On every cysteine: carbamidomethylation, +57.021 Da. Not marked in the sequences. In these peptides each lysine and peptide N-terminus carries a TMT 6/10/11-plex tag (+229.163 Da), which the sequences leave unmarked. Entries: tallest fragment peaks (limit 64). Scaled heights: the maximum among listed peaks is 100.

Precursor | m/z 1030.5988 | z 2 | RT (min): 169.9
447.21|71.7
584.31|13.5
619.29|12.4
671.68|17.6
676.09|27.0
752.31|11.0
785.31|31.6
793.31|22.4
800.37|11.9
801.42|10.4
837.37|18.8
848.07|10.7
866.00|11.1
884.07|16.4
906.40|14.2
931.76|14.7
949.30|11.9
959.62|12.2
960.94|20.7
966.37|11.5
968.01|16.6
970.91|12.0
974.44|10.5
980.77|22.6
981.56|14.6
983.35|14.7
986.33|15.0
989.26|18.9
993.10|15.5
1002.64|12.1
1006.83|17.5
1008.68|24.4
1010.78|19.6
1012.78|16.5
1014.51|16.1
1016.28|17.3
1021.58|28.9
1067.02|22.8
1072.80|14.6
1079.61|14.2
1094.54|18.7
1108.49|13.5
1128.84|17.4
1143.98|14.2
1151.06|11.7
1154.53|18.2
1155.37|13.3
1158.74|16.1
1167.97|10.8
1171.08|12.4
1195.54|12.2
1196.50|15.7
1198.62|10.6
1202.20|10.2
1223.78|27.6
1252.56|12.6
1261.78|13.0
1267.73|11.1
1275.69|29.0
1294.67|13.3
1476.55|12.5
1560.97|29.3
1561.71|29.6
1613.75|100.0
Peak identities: y2+ = 447.21, b3+ = 584.31, y4+ = 619.29, b5+ = 785.31, y6+ = 837.37, y7+ = 966.37, precursor-H2O++ = 1021.58, y8+ = 1079.61, b8+ = 1094.54, b9+ = 1223.78, y10+ = 1275.69, b10+ = 1294.67, y12+ = 1476.55, b13+ = 1613.75
Top hit: LLQSNPVLEAFGN[Deamidated]AK
Certainty: firm, 99%
Chemical formula: C88[13C]8H156N20[15N]2O27 | Share of listed intensity explained: 34% | Bond coverage: 8 of 14 | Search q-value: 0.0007 | Precursor neutral mass: 2059.183 Da | Residues the ladder does not order: L1-Q3, S4-N5, P6-V7, G12-N13, A14-K15

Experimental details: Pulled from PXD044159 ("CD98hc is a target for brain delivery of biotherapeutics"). The sample was prepared from Homo sapiens. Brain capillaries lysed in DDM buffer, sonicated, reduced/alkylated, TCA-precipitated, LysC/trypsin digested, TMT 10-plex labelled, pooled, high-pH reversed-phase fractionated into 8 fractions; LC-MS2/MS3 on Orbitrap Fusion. Protease used: trypsin. Fragmentation by CID; spectra measured on Orbitrap Fusion. Fragment m/z values are accurate only to about 0.5.